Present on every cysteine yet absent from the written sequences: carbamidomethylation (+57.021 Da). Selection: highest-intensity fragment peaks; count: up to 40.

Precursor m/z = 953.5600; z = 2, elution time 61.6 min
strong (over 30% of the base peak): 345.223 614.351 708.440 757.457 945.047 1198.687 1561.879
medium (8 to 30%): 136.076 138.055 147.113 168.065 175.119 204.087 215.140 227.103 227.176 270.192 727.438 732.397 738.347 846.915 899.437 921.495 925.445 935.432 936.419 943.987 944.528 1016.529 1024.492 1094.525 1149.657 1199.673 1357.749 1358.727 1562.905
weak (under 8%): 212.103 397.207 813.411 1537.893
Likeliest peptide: IRVPIEPTKDALLDVAR, 90%
Modified residues: none
Calculated monoisotopic mass: 1905.1047 Da
Precursor error: +0.4 ppm
Intensity explained: 34%
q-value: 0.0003
Order taken from the database: I1-R2, V3-E6, P7-D10, A11-D14, V15-A16
Matched peaks: 175.119 y1+; 270.192 b2+; 345.223 y3+; 708.440 b6+; 757.457 y7+; 945.047 precursor-NH3++; 1149.657 b10+; 1198.687 y11+; 1561.879 b14+

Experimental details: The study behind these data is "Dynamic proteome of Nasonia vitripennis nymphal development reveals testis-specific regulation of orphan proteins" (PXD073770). The sample was prepared from Nasonia vitripennis. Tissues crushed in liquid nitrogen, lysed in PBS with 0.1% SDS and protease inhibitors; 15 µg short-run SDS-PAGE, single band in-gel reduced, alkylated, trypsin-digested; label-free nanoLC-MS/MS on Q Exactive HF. Protease for the digest: trypsin. The instrument in this experiment was Q Exactive HF.